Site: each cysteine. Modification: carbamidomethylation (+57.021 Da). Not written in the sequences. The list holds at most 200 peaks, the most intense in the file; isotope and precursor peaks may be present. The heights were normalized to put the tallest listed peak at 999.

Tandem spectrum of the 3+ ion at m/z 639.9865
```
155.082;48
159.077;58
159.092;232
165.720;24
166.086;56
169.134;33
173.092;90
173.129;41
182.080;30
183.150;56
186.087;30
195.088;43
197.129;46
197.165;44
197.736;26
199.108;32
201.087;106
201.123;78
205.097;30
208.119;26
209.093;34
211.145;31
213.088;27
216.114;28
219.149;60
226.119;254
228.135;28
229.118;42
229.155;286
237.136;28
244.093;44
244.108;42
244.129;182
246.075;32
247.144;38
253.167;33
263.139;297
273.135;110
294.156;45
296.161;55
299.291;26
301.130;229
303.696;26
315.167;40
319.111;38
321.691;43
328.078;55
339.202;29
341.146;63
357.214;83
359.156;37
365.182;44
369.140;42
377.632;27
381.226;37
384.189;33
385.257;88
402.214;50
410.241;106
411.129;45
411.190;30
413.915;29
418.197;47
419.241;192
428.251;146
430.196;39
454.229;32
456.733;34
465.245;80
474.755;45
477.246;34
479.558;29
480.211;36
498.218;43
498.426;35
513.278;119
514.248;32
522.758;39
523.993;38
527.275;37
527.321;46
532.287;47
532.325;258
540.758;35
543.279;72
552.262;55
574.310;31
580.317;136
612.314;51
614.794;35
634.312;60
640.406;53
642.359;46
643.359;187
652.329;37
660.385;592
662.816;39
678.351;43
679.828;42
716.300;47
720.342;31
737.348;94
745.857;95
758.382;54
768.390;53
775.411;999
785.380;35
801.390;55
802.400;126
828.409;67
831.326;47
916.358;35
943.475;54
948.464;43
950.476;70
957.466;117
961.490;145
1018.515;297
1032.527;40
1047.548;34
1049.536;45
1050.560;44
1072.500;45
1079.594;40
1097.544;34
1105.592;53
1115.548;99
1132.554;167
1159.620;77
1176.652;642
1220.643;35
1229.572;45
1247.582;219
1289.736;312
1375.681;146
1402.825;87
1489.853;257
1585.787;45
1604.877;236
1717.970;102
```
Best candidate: ADKIDKDNGWDQLRPF (prob. 99%)
Molecular formula: C85H128N24O27
Mass error: -0.2 ppm
Intensity explained: 47%
Backbone bonds with an ion: 13 of 15
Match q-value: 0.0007
Protein match: Isovaleryl-CoA dehydrogenase, mitochondrial (ivd-1, G5EEH6)
Location: 62-77
Protein's organism: Caenorhabditis elegans
Neutral mass: 1916.938 Da
Explained peaks:
- a2, 159.077
- immonium W, 159.092
- y1, 166.086
- internal ID-28, 201.123
- internal GW-28, 216.114
- internal ID, 229.118
- internal DQ, 244.093
- internal GW, 244.108
- internal DK, 244.129
- y2, 263.139
- b3, 315.167
- internal DKI, 357.214
- internal DKD, 359.156
- y3-17, 402.214
- b4-18, 410.241
- y3, 419.241
- b4, 428.251
- internal DQLR, 513.278
- y4, 532.325
- b5, 543.279
- prec-17^3, 634.312
- y5-17, 643.359
- y5, 660.385
- y11-17^2, 679.828
- y12-17^2, 737.348
- y12^2, 745.857
- y6-17, 758.382
- b7-18, 768.390
- y6, 775.411
- y13^2, 802.400
- b14^2, 828.409
- y7-18, 943.475
- b9, 957.466
- y7, 961.490
- y8, 1018.515
- y9, 1132.554
- y10-18, 1229.572
- y10, 1247.582
- y11, 1375.681
- y13-18, 1585.787

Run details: The biological material was derived from Caenorhabditis elegans. Recorded for this sample: strain: syp-4::ha(ie29); gfp::cosa-1(meIs8); genotype: HA-tagged SYP-4, GFP-tagged COSA-1; material: meiotic nuclei from germline; time: young adult (48 hours after L1); medium: peptone-enriched nematode growth medium with E. coli OP50; treatment: bait: anti-HA antibody (SYP-4::HA); extract: anti-HA immunoprecipitation, in-gel digestion. The proteins underwent chymotrypsin digestion.